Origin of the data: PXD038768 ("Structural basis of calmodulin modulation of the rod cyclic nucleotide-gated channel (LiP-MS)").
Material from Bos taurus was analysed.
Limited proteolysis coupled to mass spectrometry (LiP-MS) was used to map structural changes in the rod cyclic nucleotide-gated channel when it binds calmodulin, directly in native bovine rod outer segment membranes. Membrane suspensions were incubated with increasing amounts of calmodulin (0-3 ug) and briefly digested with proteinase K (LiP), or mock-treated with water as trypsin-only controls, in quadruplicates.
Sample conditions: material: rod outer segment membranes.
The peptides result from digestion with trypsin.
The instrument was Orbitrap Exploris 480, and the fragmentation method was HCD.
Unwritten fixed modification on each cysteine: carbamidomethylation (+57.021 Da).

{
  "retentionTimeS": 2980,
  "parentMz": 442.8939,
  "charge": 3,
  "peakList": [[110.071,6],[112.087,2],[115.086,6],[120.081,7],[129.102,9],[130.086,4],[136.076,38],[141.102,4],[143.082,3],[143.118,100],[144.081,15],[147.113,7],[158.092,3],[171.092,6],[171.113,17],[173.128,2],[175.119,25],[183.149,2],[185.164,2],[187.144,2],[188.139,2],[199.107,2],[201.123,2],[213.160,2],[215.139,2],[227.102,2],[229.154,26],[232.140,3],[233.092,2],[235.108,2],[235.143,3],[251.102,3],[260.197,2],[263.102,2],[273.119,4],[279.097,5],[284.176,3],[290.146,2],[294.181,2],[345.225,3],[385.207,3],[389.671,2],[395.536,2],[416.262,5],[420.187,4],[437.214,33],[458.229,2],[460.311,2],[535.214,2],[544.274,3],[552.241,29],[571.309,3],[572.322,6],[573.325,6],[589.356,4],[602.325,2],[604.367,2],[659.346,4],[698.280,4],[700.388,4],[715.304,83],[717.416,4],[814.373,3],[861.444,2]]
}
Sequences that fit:
* AAPPETSEHLFK (0.60)
Precursor neutral mass: 1325.660 Da
Peak labels: 147.113 = y(1) +K, 294.181 = y(2) +F, 861.444 = y(7), 544.274 = y(9)++ +PE, 395.536 = y(10)+++ +P, 143.082 = b(2) +AA, 129.102 = y(1)-H2O, 130.086 = y(1)-NH3, 115.086 = a(2), 437.214 = prec-NH3+++, 110.071 = imm H, 120.081 = imm F